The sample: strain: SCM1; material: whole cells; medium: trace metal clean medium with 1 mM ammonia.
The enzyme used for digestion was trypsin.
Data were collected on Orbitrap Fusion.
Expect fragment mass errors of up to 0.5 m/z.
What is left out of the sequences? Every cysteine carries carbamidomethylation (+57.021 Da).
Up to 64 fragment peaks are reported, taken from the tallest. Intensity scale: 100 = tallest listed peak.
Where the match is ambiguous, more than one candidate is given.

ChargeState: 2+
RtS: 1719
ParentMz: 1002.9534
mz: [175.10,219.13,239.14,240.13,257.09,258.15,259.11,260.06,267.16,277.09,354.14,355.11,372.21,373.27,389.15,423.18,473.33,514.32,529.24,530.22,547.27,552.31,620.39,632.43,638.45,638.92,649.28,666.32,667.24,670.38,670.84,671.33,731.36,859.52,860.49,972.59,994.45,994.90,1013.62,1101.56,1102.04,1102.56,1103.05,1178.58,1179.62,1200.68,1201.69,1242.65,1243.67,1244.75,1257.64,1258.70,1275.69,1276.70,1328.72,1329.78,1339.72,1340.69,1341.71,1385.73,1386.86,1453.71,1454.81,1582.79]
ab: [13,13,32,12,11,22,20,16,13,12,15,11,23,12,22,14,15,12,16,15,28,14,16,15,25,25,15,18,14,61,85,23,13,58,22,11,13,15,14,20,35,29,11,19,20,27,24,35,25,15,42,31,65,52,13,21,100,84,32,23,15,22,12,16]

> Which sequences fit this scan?
1. YMQENPPNTM(ox)YFNLAR (prob. 0.99)

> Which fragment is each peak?
175.10 y_1, 267.16 a_2, 277.09 b_2-H2O, 423.18 b_3, 473.33 y_4, 552.31 b_4, 620.39 y_5, 638.45 a_5, 649.28 b_5-NH3, 666.32 b_5, 670.38 y_11 2+, 1013.62 y_8-H2O, 1242.65 y_10, 1243.67 y_10 isotope, 1339.72 y_11, 1340.69 y_11 isotope, 1385.73 b_11, 1386.86 b_11 isotope, 1453.71 y_12, 1454.81 y_12 isotope, 1582.79 y_13

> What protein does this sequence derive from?
Serine--pyruvate transaminase (Nmar_1731, A9A2V0), residues 210 to 225.

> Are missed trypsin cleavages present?
None were missed.